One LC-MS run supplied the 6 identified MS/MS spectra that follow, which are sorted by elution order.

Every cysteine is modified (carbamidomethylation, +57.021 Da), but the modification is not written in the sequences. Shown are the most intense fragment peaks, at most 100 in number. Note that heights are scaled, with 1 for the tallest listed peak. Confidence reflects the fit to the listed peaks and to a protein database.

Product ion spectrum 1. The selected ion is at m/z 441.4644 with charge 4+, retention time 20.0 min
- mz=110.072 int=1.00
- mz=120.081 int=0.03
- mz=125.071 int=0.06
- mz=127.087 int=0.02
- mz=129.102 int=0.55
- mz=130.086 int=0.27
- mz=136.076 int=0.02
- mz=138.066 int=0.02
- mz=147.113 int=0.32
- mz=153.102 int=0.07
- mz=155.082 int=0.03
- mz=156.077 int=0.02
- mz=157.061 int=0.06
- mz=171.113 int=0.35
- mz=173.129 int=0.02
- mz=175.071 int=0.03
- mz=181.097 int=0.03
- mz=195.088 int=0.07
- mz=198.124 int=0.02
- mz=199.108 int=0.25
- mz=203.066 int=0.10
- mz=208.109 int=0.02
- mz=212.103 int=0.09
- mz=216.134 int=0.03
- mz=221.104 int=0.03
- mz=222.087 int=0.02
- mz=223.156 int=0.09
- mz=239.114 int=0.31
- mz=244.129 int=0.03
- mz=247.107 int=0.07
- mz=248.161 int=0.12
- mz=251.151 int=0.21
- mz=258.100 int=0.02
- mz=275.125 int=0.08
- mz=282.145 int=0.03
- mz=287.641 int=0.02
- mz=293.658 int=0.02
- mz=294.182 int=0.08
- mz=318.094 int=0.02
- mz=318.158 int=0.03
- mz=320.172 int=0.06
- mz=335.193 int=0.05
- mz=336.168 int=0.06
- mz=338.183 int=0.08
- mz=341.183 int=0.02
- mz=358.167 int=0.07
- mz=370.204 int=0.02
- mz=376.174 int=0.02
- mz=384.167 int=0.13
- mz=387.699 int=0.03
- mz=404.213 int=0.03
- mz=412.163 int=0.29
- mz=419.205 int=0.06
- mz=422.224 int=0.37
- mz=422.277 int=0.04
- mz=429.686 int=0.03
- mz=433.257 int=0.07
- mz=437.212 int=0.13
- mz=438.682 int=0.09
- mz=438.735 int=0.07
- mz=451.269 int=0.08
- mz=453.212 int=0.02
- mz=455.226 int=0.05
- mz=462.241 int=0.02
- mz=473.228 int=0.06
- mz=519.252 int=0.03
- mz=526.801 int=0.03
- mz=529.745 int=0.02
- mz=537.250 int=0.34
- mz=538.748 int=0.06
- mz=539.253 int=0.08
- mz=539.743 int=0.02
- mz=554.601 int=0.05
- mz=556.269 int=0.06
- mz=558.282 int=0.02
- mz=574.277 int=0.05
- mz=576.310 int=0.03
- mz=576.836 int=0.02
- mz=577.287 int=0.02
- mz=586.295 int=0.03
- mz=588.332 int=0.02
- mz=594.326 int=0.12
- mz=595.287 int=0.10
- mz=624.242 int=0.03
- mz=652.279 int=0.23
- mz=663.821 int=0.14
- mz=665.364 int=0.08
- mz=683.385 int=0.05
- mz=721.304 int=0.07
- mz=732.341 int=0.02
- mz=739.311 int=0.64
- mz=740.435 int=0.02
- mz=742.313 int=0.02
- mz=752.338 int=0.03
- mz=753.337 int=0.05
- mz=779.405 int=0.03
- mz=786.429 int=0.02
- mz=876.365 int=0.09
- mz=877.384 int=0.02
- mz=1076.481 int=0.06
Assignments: 110.072: imm. H | 129.102: y1-H2O | 130.086: y1-NH3 | 147.113: y1 | 157.061: int SS-H2O | 171.113: a2 | 175.071: int SS | 181.097: b2-H2O | 199.108: b2 | 203.066: int SD | 221.104: int TH-H2O | 223.156: int HL-CO | 239.114: int TH | 248.161: y2 | 251.151: int HL | 275.125: int HH | 282.145: b3-H2O | 287.641: b5++ | 318.094: int SDD | 318.158: int PTH-H2O | 320.172: int HLS-H2O | 335.193: y3 | 336.168: int PTH | 338.183: int HLS | 376.174: int THH | 387.699: b7++ | 404.213: y4-H2O | 419.205: b4-H2O | 422.224: y4 | 429.686: y8-H2O++ | 437.212: b4 | 438.682: y8++ | 451.269: int HLSL | 453.212: int LHSD | 473.228: int PTHH | 529.745: y10-H2O++ | 537.250: y5 | 538.748: y10++ | 539.253: y10++ 13C | 554.601: y15+++ | 556.269: b5-H2O | 574.277: b5 | 595.287: y11++ | 652.279: y6 | 663.821: y12++ | 721.304: y7-H2O | 732.341: y13++ | 739.311: y7 | 876.365: y8 | 1076.481: y10
Putative peptide: TPTHHLSLHSDDSSTK
Assignment confidence: secure
Not ruled out: -

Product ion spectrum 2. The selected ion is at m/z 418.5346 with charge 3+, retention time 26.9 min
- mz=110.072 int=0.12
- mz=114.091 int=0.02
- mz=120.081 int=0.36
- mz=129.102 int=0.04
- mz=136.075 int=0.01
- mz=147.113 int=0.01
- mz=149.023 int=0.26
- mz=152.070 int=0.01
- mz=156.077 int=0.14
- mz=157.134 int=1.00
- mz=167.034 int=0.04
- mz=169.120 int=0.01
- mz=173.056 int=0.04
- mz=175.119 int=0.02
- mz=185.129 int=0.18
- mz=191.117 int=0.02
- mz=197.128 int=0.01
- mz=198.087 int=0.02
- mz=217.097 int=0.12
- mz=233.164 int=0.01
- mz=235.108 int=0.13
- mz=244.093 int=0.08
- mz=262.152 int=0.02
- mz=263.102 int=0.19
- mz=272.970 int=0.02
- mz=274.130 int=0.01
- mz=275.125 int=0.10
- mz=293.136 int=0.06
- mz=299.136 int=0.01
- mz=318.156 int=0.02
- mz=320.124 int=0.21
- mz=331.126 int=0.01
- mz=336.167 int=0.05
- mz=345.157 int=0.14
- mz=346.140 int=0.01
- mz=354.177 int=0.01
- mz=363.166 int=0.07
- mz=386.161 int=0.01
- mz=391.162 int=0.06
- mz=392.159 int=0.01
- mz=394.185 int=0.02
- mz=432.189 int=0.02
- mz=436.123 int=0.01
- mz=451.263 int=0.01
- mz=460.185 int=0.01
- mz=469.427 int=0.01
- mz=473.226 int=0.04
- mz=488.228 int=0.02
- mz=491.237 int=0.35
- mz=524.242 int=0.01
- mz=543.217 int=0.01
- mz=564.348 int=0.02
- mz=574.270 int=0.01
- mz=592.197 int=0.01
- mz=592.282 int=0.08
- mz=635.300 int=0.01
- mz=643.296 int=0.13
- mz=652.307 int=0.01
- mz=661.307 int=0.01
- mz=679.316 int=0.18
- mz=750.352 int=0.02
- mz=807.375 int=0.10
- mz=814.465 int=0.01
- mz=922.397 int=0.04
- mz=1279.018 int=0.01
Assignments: 110.072: imm. H | 120.081: imm. F | 156.077: y1 | 157.134: a2 | 173.056: int DG | 185.129: b2 | 235.108: int FD-CO | 244.093: int DGA | 263.102: int FD | 275.125: y2-H2O | 293.136: y2 | 318.156: int PTH-H2O | 320.124: int FDG | 331.126: int DGAS | 336.167: int PTH | 391.162: int FDGA | 394.185: y3 | 473.226: y4-H2O | 491.237: y4 | 574.270: y5-H2O | 592.282: y5 | 661.307: y6-H2O | 679.316: y6 | 750.352: y7 | 807.375: y8 | 922.397: y9
Putative peptide: AIFDGASTPTHH
Assignment confidence: secure
Not ruled out: -

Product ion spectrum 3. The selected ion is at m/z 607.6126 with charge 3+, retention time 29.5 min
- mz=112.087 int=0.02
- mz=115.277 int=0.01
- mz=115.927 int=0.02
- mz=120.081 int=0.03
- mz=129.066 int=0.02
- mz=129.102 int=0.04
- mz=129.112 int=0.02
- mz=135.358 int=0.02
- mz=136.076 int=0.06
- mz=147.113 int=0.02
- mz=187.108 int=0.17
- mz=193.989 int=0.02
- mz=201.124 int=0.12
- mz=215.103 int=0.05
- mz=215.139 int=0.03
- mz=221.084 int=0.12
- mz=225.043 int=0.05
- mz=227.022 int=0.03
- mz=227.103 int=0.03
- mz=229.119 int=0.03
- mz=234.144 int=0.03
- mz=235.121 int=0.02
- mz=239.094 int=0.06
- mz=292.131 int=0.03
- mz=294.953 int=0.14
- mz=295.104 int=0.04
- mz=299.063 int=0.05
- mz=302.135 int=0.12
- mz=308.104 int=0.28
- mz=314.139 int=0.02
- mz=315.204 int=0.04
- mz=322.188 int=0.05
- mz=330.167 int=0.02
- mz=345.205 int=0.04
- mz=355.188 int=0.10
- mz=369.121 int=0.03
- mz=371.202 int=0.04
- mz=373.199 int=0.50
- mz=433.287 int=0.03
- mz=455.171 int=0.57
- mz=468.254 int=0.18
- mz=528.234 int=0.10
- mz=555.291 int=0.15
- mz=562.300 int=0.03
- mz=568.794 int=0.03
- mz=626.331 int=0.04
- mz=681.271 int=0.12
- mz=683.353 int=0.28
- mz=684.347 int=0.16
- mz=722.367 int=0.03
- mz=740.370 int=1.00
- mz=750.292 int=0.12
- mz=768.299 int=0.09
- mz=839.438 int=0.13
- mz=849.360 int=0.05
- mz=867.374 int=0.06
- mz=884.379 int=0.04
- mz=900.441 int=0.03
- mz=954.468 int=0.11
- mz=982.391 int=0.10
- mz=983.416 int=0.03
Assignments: 120.081: imm. F | 129.066: int GA | 129.102: y1-H2O | 147.113: y1 | 187.108: int SV | 215.103: int VD | 227.103: int PE | 234.144: y2 | 235.121: int PH | 302.135: int SVD | 308.104: b2 | 371.202: y3 | 455.171: b3 | 468.254: y4 | 528.234: int PESVD | 555.291: y5 | 626.331: y6 | 681.271: b5 | 683.353: y7 | 722.367: y8-H2O | 740.370: y8 | 750.292: b6-H2O | 768.299: b6 | 839.438: y9 | 849.360: b7-H2O | 867.374: b7 | 954.468: y10 | 982.391: b8
Putative peptide: FCFPESVDVGGASPHSK
Assignment confidence: secure
Not ruled out: -

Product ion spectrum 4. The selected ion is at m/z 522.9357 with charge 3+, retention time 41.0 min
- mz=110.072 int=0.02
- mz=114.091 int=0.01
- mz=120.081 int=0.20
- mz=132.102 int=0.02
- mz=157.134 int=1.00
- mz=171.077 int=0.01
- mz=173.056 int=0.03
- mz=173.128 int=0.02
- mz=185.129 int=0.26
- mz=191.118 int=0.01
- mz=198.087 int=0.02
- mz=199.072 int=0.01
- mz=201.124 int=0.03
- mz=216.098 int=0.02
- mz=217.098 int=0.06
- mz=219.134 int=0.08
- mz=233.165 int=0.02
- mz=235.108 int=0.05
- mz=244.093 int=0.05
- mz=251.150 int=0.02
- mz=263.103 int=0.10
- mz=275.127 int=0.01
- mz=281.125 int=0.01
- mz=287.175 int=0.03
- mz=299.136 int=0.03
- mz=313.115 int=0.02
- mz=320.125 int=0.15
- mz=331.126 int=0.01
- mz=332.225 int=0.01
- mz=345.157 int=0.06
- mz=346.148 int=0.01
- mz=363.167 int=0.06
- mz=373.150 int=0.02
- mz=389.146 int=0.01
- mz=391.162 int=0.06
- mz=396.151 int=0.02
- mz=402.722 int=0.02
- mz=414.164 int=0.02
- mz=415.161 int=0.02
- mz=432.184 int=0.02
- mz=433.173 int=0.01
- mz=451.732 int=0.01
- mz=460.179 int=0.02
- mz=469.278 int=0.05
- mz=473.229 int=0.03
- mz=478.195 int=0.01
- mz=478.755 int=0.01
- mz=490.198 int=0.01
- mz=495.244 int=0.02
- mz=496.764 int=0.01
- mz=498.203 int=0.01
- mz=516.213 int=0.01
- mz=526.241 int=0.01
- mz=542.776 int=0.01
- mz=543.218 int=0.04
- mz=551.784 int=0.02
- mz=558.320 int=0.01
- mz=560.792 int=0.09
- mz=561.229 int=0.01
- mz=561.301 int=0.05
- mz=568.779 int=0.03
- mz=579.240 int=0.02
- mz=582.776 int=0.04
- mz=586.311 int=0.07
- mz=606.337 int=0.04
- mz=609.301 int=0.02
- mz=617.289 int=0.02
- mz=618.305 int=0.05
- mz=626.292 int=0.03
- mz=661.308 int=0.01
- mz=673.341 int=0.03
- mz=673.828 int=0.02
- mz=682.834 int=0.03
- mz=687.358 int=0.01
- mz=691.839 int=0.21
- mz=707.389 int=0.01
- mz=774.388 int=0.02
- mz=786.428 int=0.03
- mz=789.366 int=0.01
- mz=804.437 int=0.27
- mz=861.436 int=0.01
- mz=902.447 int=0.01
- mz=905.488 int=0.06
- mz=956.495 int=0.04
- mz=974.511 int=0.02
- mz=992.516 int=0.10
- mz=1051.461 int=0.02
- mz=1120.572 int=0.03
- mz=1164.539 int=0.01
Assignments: 110.072: imm. H | 114.091: y1-H2O | 120.081: imm. F | 132.102: y1 | 157.134: a2 | 173.056: int DG | 185.129: b2 | 198.087: int GAS-H2O | 201.124: y2-H2O | 216.098: int GAS | 219.134: y2 | 235.108: int FD-CO | 244.093: int DGA | 251.150: int HL | 263.103: int FD | 275.127: int HH | 320.125: int FDG | 331.126: int DGAS | 391.162: int FDGA | 402.722: y7++ | 469.278: y4 | 473.229: int PTHH | 496.764: y9++ | 551.784: y11-H2O++ | 560.792: y11++ | 586.311: int PTHHL | 606.337: y5 | 609.301: y12-H2O++ | 673.341: int PTHHLS | 682.834: y13-H2O++ | 691.839: y13++ | 707.389: y6 | 786.428: y7-H2O | 804.437: y7 | 905.488: y8 | 974.511: y9-H2O | 992.516: y9 | 1120.572: y11
Putative peptide: AIFDGASTPTHHLSL
Assignment confidence: secure
Not ruled out: -

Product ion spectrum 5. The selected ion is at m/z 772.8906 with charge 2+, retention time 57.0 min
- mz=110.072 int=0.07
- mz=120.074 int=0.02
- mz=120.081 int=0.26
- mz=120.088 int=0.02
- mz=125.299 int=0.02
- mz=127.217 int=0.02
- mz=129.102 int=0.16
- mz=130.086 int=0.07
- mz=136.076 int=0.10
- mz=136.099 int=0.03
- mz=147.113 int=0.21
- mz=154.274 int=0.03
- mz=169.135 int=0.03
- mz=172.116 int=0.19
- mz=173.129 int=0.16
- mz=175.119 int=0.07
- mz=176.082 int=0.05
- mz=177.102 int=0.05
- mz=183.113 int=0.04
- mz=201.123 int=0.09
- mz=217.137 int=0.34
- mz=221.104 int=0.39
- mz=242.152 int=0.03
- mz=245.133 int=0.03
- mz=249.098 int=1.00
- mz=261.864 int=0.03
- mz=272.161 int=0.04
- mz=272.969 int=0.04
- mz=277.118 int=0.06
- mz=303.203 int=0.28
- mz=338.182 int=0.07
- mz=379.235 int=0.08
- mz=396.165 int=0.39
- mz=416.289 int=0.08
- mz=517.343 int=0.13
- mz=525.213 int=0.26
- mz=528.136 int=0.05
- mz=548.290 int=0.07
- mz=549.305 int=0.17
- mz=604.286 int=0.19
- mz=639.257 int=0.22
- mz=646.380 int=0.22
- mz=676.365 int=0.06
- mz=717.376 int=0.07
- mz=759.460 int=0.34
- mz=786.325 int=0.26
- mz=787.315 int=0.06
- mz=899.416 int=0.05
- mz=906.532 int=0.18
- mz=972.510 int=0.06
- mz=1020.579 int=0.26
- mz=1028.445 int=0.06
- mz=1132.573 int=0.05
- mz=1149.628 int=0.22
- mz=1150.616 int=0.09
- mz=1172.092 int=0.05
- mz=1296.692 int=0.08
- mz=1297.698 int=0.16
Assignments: 110.072: imm. H | 120.081: imm. F | 129.102: y1-H2O | 130.086: y1-NH3 | 147.113: y1 | 221.104: a2 | 249.098: b2 | 272.161: int TIG | 277.118: int FE | 303.203: y3 | 396.165: b3 | 416.289: y4 | 517.343: y5 | 525.213: b4 | 639.257: b5 | 646.380: y6 | 717.376: y12++ | 759.460: y7 | 786.325: b6 | 899.416: b7 | 906.532: y8 | 1020.579: y9 | 1028.445: b8 | 1132.573: y10-NH3 | 1149.628: y10 | 1296.692: y11
Putative peptide: (pyro)-QHFENFLETIGVK
Assignment confidence: secure
Not ruled out: -

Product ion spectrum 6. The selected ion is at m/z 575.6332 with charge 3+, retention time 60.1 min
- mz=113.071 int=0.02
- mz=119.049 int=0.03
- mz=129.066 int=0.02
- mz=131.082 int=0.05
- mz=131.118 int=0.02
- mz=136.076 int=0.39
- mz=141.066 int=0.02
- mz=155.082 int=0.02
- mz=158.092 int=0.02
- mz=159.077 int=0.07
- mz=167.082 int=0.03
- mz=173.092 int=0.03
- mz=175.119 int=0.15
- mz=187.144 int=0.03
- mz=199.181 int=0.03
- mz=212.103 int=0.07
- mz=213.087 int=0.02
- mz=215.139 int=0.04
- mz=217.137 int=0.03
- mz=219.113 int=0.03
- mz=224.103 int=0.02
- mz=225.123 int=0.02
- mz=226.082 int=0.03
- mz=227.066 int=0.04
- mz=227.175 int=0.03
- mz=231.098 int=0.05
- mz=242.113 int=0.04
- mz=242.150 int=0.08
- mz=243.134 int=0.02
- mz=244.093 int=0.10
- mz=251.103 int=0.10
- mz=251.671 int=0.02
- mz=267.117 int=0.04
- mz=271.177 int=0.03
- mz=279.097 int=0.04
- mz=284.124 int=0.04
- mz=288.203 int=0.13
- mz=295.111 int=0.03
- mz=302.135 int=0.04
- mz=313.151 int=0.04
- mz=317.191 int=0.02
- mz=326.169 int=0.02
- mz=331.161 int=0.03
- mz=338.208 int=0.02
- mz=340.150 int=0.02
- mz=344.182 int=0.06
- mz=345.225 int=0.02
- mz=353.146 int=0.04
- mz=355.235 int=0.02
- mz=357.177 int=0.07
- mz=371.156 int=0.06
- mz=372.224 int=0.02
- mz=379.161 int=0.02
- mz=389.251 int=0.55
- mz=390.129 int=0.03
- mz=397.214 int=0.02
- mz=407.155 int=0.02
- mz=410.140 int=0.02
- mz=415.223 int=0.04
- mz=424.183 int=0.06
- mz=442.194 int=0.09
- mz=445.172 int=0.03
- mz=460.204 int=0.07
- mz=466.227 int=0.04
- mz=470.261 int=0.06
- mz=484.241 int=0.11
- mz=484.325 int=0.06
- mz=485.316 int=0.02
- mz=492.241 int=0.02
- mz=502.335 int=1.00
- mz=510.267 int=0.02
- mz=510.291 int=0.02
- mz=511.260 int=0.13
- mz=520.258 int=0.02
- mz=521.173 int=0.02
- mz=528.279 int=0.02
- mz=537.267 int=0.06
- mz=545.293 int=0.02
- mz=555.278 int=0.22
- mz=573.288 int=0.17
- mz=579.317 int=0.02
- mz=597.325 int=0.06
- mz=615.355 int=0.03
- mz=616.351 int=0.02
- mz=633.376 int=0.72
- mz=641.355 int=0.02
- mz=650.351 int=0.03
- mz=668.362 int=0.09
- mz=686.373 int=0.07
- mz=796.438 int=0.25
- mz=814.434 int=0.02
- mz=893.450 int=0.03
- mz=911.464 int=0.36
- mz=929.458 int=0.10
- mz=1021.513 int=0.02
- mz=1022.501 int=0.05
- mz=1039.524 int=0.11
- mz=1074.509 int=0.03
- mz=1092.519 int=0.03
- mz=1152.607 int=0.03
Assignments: 131.082: a2 | 136.076: imm. Y | 141.066: b2-H2O | 155.082: int AT-H2O | 158.092: y1-NH3 | 159.077: b2 | 173.092: int AT | 175.119: y1 | 187.144: int LT-CO | 199.181: int LL-CO | 212.103: b3-H2O | 213.087: int TE-H2O | 215.139: int LT | 225.123: int EL-H2O | 227.175: int LL | 231.098: int TE | 242.150: int LQ | 243.134: int EL | 244.093: int QD | 251.103: int DY-CO | 251.671: y4++ | 267.117: int YM-CO | 271.177: y2-NH3 | 279.097: int DY | 284.124: int ATE-H2O | 288.203: y2 | 295.111: int YM | 302.135: int ATE | 313.151: b4-H2O | 317.191: y5++ | 326.169: int TEL-H2O | 331.161: b4 | 344.182: int TEL | 355.235: int LLQ | 357.177: int LQD | 372.224: y3-NH3 | 389.251: y3 | 407.155: int QDY | 410.140: int DYM | 442.194: b5-H2O | 460.204: b5 | 470.261: int LLQD | 484.325: y4-H2O | 502.335: y4 | 511.260: y8-H2O++ | 545.293: a6 | 555.278: b6-H2O | 573.288: b6 | 616.351: y5-NH3 | 633.376: y5 | 668.362: b7-H2O | 686.373: b7 | 796.438: y6 | 814.434: b8 | 893.450: y7-H2O | 911.464: y7 | 929.458: b9 | 1021.513: y8-H2O | 1022.501: y8-NH3 | 1039.524: y8 | 1074.509: b10-H2O | 1092.519: b10 | 1152.607: y9
Putative peptide: ASATELLQDYMLTLR
Assignment confidence: secure
Not ruled out: -

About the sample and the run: Organism: Homo sapiens. Which fragmentation method? HCD.